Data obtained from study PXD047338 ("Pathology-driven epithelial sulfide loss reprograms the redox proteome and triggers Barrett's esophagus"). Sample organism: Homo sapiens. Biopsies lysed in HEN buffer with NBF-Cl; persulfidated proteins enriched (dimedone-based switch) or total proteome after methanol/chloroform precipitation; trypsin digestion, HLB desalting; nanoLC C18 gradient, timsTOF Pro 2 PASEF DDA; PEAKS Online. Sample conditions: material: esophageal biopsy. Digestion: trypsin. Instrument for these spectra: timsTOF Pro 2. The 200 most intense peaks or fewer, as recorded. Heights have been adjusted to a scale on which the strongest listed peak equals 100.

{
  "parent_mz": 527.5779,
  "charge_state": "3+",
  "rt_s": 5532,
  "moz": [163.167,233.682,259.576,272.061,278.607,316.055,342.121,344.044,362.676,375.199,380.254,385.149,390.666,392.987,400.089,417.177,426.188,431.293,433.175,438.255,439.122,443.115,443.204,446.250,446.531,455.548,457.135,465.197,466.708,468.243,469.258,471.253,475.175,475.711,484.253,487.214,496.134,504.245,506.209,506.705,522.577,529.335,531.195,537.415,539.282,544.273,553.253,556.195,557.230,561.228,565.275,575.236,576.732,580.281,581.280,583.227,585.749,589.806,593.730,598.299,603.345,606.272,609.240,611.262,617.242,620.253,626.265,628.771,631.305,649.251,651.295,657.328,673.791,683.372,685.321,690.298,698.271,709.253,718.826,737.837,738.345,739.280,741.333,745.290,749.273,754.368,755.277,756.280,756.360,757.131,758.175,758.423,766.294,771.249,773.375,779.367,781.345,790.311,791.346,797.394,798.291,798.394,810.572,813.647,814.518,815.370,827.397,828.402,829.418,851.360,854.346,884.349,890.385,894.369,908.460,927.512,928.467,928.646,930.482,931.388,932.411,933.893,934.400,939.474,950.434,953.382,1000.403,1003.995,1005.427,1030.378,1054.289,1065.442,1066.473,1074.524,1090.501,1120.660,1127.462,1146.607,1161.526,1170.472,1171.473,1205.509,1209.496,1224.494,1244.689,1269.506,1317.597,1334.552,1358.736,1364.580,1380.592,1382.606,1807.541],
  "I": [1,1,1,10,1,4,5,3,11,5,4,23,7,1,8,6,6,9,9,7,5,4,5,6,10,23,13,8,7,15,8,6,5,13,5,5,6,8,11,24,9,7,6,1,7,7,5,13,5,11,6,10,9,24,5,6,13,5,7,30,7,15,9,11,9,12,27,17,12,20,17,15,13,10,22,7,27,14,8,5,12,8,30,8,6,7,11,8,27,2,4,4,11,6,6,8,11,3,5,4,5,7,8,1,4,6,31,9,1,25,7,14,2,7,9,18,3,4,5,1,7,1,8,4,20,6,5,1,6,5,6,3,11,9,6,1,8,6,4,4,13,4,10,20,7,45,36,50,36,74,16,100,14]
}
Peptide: none found